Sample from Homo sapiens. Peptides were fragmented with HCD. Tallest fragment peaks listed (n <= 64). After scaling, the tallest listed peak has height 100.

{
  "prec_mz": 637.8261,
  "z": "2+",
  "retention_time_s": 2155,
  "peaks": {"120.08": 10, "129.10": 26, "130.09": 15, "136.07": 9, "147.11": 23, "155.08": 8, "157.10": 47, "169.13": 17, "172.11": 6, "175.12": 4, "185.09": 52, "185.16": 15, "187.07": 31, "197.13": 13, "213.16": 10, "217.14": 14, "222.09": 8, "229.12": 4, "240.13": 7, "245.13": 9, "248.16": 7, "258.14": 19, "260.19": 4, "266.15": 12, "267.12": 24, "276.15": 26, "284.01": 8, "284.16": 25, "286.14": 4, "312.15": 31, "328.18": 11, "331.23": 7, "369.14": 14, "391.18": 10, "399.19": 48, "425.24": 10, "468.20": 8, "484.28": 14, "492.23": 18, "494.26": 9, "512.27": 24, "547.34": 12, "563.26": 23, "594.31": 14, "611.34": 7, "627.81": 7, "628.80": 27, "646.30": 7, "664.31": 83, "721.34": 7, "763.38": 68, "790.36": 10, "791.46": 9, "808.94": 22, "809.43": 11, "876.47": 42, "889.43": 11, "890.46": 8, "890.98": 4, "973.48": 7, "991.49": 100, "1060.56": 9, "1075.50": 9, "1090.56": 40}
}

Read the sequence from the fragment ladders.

The precursor sits at m/z 637.8261 with charge 2+, so the neutral mass is 1273.638 Da.

y fragments, read from the C-terminus, starting with one water and one proton (19.018):
y1 147.11: +128.09 = K
y2 276.15: +129.04 = perhaps E
y3 391.18: +115.03 = D
y4 492.23: +101.05 = T
y5 563.26: +71.03 = A
y6 664.31: +101.05 = T
y7 763.38: +99.07 = V
y8 876.47: +113.09 = L/I
y9 991.49: +115.02 = D
y10 1090.56: +99.07 = V
Going from the last y ion to the whole peptide (MH+): 184.08 = maybe P + S; order not shown

b series, read from the N-terminus, beginning at a proton (1.007):
b2 185.09: +184.08 = maybe P + S; order not shown
b3 284.16: +99.07 = V
b4 399.19: +115.03 = D
b5 512.27: +113.08 = L/I
b6 611.34: +99.07 = V

These singly charged ions give only part of the sequence: [gap 184.08]VDLVTATD[gap 129.04]K. Mass does not tell L from I, so L stands for either.

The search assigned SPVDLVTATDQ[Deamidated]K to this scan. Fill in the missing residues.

- SP: calculated 184.085, observed 184.08
- Q[Deamidated]: calculated 129.043, observed 129.04
Whole peptide: calculated 1273.640 Da, measured 1273.638.

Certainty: 99%
Identified fragments: 129.10 (y1-H2O), 130.09 (y1-NH3), 147.11 (y1), 157.10 (a2), 169.13 (int PV-CO), 185.09 (b2), 185.16 (int LV-CO), 197.13 (int PV), 213.16 (int LV), 229.12 (int DL), 258.14 (y2-H2O), 266.15 (b3-H2O), 276.15 (y2), 284.16 (b3), 312.15 (int PVD), 328.18 (int VDL), 391.18 (y3), 399.19 (b4), 425.24 (int PVDL), 484.28 (a5), 492.23 (y4), 494.26 (b5-H2O), 512.27 (b5), 563.26 (y5), 594.31 (y11^2), 611.34 (b6), 646.30 (y6-H2O), 664.31 (y6), 763.38 (y7), 876.47 (y8), 973.48 (y9-H2O), 991.49 (y9), 1090.56 (y10)